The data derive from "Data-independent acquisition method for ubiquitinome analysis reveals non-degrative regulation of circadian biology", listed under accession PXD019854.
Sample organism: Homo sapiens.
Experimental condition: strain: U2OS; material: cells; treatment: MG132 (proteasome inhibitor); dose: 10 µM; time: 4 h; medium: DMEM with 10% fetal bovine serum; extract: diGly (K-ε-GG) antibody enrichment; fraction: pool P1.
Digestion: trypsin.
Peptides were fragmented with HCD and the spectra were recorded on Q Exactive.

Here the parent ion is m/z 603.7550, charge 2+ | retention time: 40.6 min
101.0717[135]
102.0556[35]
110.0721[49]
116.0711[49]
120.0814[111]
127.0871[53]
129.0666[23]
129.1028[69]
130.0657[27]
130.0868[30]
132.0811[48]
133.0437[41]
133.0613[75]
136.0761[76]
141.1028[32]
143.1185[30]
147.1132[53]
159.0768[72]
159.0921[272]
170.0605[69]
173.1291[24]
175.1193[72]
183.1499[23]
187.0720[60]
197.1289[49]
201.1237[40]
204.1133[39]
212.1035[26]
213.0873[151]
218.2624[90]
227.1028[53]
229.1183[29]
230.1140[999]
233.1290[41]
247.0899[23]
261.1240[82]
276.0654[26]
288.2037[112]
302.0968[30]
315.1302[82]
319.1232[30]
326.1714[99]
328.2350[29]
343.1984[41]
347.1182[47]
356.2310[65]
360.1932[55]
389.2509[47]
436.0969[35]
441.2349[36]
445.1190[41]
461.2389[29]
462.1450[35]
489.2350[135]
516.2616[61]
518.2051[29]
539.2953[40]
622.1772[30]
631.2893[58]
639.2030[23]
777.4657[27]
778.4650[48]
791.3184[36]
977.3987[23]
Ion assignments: y1 +N (133.0613), y2 +P (230.1140), y3 +L (343.1984), b2 +WC[Carbamidomethyl] (347.1182), b3 +D (462.1450), b4 +C[Carbamidomethyl] (622.1772), b6 +K[GG]L (977.3987), y2-H2O (212.1035), y2-NH3 (213.0873), y3-NH3 (326.1714), a2 (319.1232), int. C[Carbamidomethyl]D (276.0654), int. K[GG]L-CO (328.2350), int. K[GG]L (356.2310), int. C[Carbamidomethyl]DC[Carbamidomethyl] (436.0969), int. C[Carbamidomethyl]K[GG]L (516.2616), int. DC[Carbamidomethyl]K[GG] (518.2051), int. DC[Carbamidomethyl]K[GG]L (631.2893), imm C(cam) (133.0437), imm W (159.0921)
What it could be:
  WC[Carbamidomethyl]DC[Carbamidomethyl]K[GG]LPN (prob. 0.99)
PTMs: carbamidomethylation on C2, carbamidomethylation on C4 and a diglycine remnant of ubiquitin on K5 | Molecular formula: C50H75N15O16S2 | Calculated monoisotopic mass: 1205.4958 Da | Precursor mass error: -0.3 ppm | Protein's organism: Homo sapiens | Measured neutral mass: 1205.495 Da | Cleavage: one end was not made by the enzyme | Stretches of unproven order: W1-C2